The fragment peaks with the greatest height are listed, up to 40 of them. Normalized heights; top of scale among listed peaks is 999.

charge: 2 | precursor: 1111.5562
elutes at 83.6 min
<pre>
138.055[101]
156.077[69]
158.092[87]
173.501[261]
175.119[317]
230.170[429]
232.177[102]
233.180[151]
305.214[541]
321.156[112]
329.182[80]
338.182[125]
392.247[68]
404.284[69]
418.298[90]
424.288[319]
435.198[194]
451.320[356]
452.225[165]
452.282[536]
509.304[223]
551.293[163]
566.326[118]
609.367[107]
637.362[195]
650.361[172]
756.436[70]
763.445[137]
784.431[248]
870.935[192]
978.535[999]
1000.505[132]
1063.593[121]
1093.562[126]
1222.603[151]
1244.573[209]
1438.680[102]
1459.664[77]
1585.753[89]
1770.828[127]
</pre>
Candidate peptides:
  [TMTpro]-FGGAFSEEDSQLVVNYR (secure, 99%)
Formula: C93[13C]7H149N23[15N]2O32; Theoretical neutral mass: 2221.0976 Da; Mass error: +0.1 ppm; Share of listed intensity explained: 75%; Backbone bonds with an ion: 14 of 16; Species: Rattus norvegicus; Observed mass: 2221.098 Da
Annotation:
175.119: y1
338.182: y2
452.225: y3
551.293: y4
650.361: y5
763.445: y6
978.535: y8
1093.562: y9
1222.603: y10
1438.680: y12
1585.753: y13
1770.828: y16
452.282: b1
509.304: b2
566.326: b3
637.362: b4
784.431: b5
1000.505: b7
1244.573: b9
1459.664: b11
158.092: y1-17
321.156: y2-17
435.198: y3-17
424.288: a1
609.367: a4
756.436: a5
329.182: int SQL
305.214: cleaved tag

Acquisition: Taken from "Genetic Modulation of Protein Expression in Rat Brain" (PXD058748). The sample comes from Rattus norvegicus. Sample conditions: material: whole brain. Digestion was done with trypsin. Recorded with HCD fragmentation (instrument: Orbitrap Fusion).